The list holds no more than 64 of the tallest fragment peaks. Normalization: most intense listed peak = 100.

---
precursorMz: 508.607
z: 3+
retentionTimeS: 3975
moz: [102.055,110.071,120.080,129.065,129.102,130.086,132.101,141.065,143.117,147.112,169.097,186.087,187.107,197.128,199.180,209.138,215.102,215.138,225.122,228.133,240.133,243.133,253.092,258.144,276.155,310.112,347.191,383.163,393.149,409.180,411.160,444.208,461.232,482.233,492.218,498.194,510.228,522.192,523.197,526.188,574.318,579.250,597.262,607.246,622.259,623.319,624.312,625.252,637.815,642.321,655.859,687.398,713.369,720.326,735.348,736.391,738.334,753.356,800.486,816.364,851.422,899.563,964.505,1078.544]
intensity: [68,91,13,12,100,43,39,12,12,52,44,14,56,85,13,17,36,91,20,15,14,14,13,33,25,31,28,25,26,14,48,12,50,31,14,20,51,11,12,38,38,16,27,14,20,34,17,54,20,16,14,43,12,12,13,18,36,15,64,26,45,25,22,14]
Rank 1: VDTGDHVIIINAEK (99%)
Explained intensity: 49% | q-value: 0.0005 | Measured neutral mass: 1522.799 Da | Specificity: one end was not made by the enzyme | Order taken from the database: V1-D2, T3-H6
Assignments:
  102.055 imm(E)
  110.071 imm(H)
  129.102 y1-H2O
  130.086 y1-NH3
  147.112 y1
  187.107 a2
  215.102 b2
  258.144 y2-H2O
  276.155 y2
  310.112 internal GDH
  347.191 y3
  409.180 internal GDHV
  411.160 internal TGDH
  444.208 y4-NH3
  461.232 y4
  574.318 y5
  597.262 a6
  607.246 b6-H2O
  625.252 b6
  687.398 y6
  800.486 y7
  899.563 y8

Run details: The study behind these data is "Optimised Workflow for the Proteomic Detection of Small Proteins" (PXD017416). organism=Bacillus subtilis subsp. subtilis str. 168. The protease used was trypsin. Fragmentation | HCD.